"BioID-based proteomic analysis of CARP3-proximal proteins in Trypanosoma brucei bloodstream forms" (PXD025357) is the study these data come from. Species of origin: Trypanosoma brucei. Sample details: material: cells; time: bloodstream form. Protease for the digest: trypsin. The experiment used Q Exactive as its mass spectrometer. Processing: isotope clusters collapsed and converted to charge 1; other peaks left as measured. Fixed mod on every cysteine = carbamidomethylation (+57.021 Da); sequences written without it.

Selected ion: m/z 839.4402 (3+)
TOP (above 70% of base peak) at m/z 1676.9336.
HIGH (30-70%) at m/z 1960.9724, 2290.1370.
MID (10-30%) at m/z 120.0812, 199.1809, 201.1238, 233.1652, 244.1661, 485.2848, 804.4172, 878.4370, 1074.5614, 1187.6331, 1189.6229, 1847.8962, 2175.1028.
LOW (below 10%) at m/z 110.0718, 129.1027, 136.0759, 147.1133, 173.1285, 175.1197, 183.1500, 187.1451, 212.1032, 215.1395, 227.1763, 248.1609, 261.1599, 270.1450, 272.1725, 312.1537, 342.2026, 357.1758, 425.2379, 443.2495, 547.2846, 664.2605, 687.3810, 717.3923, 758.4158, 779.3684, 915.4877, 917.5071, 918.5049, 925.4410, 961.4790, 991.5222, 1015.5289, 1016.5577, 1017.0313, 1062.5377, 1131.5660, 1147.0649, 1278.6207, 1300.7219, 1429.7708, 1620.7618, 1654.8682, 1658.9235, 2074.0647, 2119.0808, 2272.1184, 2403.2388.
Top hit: IIDTLINLSSFRDELGEN(deam)NVPR (confidence 80%) or IIDTLIN(deam)LSSFRDELGENNVPR (confidence 5%)
Same sequence; the site is what is uncertain.
Species: Trypanosoma brucei
What each peak is for the first candidate: immonium F (120.0812), y1 (175.1197), a2 (199.1809), b2 (227.1763), y2 (272.1725), b3 (342.2026), b4-H2O (425.2379), b4 (443.2495), y4 (485.2848), y14 (1620.7618), y16 (1847.8962), y17 (1960.9724), y18 (2074.0647), y19 (2175.1028), y20-H2O (2272.1184), y20 (2290.1370), y21 (2403.2388)